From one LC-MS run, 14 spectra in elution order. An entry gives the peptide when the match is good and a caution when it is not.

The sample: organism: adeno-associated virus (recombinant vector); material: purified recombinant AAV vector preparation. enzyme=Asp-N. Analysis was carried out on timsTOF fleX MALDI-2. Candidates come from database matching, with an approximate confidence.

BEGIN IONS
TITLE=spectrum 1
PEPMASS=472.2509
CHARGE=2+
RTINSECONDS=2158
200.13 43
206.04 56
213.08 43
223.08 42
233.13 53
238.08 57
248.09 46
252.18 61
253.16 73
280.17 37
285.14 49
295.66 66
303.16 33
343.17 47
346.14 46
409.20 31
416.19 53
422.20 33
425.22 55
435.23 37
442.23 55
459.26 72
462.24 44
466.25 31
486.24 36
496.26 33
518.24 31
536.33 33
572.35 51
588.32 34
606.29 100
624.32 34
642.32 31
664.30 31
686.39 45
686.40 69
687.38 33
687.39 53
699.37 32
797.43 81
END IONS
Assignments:
mz,ion
303.16,y3
459.26,y4
572.35,y5
624.32,b5-NH3
686.39,y6
797.43,y7-NH3
Best candidate: EQNLRQGV
Conf.: 99%
Bonds covered: 4 of 7 | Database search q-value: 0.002 | Precursor neutral mass: 942.487 Da

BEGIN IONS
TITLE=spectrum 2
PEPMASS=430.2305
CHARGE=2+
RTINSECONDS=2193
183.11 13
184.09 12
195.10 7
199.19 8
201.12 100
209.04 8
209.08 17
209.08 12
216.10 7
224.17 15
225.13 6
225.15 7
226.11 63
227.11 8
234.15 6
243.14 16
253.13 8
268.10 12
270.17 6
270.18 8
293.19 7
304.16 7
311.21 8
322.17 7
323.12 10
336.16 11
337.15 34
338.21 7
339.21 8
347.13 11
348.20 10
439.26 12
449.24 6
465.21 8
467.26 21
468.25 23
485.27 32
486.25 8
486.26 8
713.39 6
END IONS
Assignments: -
Best candidate: unassigned
Precursor neutral mass: 858.446 Da

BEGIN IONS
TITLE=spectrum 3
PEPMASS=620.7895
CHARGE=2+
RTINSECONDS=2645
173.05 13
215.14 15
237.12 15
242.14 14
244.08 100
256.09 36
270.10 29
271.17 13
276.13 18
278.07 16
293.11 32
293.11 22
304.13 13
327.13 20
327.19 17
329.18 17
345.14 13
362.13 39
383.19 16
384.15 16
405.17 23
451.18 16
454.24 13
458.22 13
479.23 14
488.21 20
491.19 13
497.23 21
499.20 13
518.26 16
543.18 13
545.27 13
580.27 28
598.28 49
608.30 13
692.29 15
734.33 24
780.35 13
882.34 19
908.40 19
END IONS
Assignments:
mz,ion
458.22,b5
497.23,b6-H2O
598.28,b7-H2O
908.40,b9
Best candidate: DGALTGTYESAVG
Conf.: 55%
Precursor neutral mass: 1239.564 Da

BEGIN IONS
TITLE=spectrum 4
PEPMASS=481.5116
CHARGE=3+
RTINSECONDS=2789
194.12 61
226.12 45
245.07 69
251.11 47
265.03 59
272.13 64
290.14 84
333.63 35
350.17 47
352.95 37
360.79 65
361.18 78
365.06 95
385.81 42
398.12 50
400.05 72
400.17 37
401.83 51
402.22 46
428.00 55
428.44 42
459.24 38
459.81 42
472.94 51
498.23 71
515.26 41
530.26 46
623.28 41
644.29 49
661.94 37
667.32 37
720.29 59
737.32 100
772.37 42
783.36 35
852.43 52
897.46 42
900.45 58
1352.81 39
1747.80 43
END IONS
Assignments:
mz,ion
265.03,b2
498.23,y4-NH3
515.26,y4
644.29,y5
772.37,y6
900.45,y7
Best candidate: DC[+45.9877]C[+45.9877]EKQEPERN
Conf.: 90%
Precursor neutral mass: 1441.513 Da

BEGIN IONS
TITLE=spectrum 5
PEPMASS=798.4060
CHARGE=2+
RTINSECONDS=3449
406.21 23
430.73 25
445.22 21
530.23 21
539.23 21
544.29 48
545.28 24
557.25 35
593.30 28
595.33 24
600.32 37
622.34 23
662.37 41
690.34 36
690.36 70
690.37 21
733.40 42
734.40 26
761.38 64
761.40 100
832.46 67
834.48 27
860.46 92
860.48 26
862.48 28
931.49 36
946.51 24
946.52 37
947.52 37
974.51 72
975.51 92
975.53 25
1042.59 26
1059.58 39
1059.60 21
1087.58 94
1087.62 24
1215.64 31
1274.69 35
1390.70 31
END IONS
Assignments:
mz,ion
430.73,b8 2+
544.29,b10 2+
690.36,b6
761.40,b7
832.46,a8
860.46,b8
946.51,a9
974.51,b9
1087.58,b10
1215.64,b11
Best candidate: ERFGTVAVNLQSSST
Conf.: 90%
Bonds covered: 6 of 14 | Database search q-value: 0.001 | Precursor neutral mass: 1594.797 Da

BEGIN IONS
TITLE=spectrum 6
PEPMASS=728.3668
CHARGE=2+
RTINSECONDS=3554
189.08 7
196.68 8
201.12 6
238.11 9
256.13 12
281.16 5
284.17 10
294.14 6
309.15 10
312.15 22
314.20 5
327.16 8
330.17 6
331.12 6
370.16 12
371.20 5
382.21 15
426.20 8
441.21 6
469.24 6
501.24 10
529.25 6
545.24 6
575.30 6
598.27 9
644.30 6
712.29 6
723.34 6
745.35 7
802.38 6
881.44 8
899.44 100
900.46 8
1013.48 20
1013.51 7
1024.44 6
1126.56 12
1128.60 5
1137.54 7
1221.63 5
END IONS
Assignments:
mz,ion
312.15,b3-H2O
327.16,int(PGTA)
330.17,b3
371.20,y3
382.21,int(INPG)
529.25,int(PGTAMA)
745.35,y7
802.38,y8
881.44,y9-H2O
899.44,y9
1013.48,y10
1126.56,y11
1221.63,y12-H2O
Best candidate: ESIINPGTAMASHK
Conf.: 90%
Bonds covered: 6 of 13 | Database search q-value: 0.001 | Precursor neutral mass: 1454.719 Da

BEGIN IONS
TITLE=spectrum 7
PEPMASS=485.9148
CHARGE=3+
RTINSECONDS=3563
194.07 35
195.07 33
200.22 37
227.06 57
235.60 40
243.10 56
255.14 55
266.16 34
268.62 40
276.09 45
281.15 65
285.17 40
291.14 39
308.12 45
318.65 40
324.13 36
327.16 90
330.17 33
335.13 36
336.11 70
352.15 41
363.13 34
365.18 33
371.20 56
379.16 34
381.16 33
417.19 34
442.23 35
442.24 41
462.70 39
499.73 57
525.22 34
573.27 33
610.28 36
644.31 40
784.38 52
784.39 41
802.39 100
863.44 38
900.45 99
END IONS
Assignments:
mz,ion
330.17,b3
371.20,y3
442.24,y4
573.27,y5
644.31,y6
784.38,y8-H2O
802.39,y8
Best candidate: ESIINPGTAMASHK
Conf.: 90%
Bonds covered: 6 of 13 | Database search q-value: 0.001 | Precursor neutral mass: 1454.723 Da

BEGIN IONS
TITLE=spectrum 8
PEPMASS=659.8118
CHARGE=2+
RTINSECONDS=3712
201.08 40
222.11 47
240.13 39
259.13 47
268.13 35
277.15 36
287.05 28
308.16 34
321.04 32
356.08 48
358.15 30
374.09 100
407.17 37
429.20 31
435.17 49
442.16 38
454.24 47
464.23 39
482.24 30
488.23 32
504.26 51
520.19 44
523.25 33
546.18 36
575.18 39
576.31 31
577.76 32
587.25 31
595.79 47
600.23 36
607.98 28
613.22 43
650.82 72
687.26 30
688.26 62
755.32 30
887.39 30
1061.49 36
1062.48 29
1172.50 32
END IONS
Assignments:
mz,ion
240.13,b2-H2O
429.20,int(AEVE)
454.24,a4
464.23,b4-H2O
482.24,b4
504.26,y4
577.76,b10-H2O 2+
613.22,b5-H2O
650.82,precursor-H2O 2+
1061.49,y9
1172.50,b10
Best candidate: EKSHC[+45.9877]IAEVEK
Conf.: 70%
Precursor neutral mass: 1317.609 Da

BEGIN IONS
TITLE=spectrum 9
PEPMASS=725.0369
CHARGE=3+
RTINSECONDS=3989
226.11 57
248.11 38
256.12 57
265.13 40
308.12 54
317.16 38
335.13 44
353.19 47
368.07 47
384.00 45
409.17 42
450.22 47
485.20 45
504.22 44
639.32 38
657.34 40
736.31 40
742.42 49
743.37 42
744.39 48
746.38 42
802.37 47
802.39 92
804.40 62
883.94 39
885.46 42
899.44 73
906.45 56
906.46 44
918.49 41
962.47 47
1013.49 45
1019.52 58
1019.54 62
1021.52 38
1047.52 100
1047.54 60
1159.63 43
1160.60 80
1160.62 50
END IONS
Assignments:
mz,ion
353.19,y3-H2O
450.22,y9 2+
802.39,y8
899.44,y9
1013.49,y10
1019.52,a9
1047.52,b9
1160.60,b10
Best candidate: YNLNGRESIINPGTAMASHK
Conf.: 60%
Precursor neutral mass: 2172.089 Da

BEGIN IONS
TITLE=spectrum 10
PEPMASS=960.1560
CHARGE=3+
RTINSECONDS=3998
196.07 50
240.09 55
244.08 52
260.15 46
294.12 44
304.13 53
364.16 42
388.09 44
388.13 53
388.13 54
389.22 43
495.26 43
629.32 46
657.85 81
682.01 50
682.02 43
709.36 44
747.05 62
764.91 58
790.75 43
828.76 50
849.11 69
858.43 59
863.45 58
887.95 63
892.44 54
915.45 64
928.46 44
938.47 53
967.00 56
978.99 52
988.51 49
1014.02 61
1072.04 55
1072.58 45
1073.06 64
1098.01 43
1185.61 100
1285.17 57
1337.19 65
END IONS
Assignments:
mz,ion
388.13,b3
629.32,b5
858.43,b15 2+
915.45,b8
928.46,b17-H2O 2+
988.51,y10-NH3
1014.02,b19-NH3 2+
1072.04,b20 2+
1185.61,b22 2+
Best candidate: EEEIKATNPVATERFGTVAVNLQSSST
Conf.: 60%
Precursor neutral mass: 2877.446 Da

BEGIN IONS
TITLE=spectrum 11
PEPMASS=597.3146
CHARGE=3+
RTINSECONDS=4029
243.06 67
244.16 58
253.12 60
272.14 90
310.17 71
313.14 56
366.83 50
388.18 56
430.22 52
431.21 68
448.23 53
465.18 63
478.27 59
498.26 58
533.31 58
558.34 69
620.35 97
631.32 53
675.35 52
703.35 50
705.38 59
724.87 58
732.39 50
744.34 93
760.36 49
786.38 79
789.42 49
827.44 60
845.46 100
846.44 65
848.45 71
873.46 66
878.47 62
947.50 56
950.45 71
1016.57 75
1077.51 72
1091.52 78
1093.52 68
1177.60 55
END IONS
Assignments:
mz,ion
430.22,b8-NH3 2+
724.87,y14 2+
789.42,b7
Best candidate: DLLFSRGSPAGMSVQPK
Conf.: 35%
Precursor neutral mass: 1788.922 Da

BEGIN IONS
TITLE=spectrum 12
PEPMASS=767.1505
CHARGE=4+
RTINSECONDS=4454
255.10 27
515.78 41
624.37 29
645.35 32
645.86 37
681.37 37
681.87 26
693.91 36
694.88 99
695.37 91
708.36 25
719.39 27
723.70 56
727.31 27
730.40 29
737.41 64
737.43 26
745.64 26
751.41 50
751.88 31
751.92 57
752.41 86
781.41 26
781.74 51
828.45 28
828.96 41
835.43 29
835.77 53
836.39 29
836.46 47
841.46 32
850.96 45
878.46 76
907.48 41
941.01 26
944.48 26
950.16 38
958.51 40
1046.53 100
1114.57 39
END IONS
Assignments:
mz,ion
515.78,b9 2+
694.88,b12 2+
708.36,y6-NH3
751.41,b13 2+
835.43,b21 3+
841.46,b15-H2O 2+
958.51,b24 3+
1114.57,b19 2+
Best candidate: DRVITTSTRTWALPTYNNHLYKQISS
Conf.: 60%
Precursor neutral mass: 3064.573 Da

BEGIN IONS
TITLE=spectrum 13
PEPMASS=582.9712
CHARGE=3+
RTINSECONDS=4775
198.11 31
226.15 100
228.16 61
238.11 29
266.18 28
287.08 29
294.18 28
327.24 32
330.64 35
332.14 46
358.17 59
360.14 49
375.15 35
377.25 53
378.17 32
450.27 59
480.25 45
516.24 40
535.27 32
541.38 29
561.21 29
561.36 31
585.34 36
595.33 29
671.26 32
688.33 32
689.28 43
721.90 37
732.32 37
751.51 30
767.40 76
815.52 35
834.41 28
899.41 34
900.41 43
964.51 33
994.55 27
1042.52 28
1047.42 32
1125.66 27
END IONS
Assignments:
mz,ion
595.33,y10 2+
751.51,y7-CH4SO
815.52,y7
964.51,y8
1125.66,y10-CH4SO
Best candidate: GSVGAGEPKC[+45.9877]PLM[+15.9949]VKVL
Conf.: 60%
Precursor neutral mass: 1745.892 Da

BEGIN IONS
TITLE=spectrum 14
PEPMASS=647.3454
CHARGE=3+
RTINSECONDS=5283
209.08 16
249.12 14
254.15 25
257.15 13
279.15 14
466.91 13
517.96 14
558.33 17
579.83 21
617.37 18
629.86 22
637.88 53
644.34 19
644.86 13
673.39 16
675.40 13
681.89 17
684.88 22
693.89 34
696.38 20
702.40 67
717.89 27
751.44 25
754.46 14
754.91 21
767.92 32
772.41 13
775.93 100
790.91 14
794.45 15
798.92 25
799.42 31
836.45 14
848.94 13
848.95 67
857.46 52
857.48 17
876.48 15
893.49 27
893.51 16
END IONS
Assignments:
mz,ion
637.88,y10 2+
693.89,y11-NH3 2+
702.40,y11 2+
775.93,y12 2+
848.95,y13-NH3 2+
857.46,y13 2+
Best candidate: EPYFESFINNLRRRV
Conf.: 90%
Bonds covered: 4 of 14 | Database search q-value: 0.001 | Precursor neutral mass: 1939.014 Da